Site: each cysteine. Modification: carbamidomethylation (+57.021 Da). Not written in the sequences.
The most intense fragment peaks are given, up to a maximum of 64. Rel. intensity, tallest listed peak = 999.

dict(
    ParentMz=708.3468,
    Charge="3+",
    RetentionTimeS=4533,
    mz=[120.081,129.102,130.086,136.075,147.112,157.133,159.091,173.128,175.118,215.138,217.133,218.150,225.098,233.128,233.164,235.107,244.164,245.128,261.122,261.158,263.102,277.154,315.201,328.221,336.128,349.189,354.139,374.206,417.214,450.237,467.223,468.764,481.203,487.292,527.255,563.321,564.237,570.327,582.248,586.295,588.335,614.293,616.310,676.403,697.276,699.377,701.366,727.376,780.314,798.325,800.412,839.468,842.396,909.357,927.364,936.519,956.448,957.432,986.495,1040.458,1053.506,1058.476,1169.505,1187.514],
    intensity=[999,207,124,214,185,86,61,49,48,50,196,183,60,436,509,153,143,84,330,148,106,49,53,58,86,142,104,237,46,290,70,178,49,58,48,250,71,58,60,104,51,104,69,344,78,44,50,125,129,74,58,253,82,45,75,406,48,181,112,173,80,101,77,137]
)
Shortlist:
1. FLESHLDDTEPYLLTMAK: confident, 99%
Formula: C96H147N21O31S
Monoisotopic mass: 2122.0293 Da
Intensity explained: 78%
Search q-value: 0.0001
From protein: Telomeric repeat-binding factor 2 (Terf2, O35144)
Position in protein: 269-286
Order not shown by the fragments: F1-L2, E3-H5
Annotation: 120.081 (imm. F); 233.164 (a2); 233.128 (internal-PY-CO); 936.519 (y8); 676.403 (y6); 261.122 (internal-PY); 450.237 (y4); 839.468 (y7); 563.321 (y5); 374.206 (internal-PYL); 136.075 (imm. Y); 129.102 (y1-H2O); 147.112 (y1); 218.150 (y2); 957.432 (b8); 468.764 (y8^2); 1040.458 (b9-H2O); 261.158 (b2); 349.189 (y3); 1187.514 (b10); 727.376 (b6); 130.086 (y1-NH3); 614.293 (b5); 586.295 (a5); 354.139 (internal-ESH); 1058.476 (b9); 336.128 (internal-ESH-H2O); 842.396 (b7); 1169.505 (b10-H2O); 467.223 (internal-LESH); 225.098 (internal-SH); 487.292 (internal-PYLL); 328.221 (internal-LLT); 588.335 (internal-PYLLT); 215.138 (internal-LT); 481.203 (internal-HLDD); 277.154 (internal-YL); 417.214 (internal-LTMA); 699.377 (a6)

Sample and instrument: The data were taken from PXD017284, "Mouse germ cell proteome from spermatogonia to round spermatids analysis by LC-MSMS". Sample origin: Mus musculus. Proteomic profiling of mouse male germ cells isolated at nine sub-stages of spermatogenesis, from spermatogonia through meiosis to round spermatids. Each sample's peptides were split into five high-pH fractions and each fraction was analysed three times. Sample conditions: material: male germ cells; fraction: fraction 3. The enzyme used for digestion was trypsin. MS/MS on Q Exactive HF, fragmentation by HCD.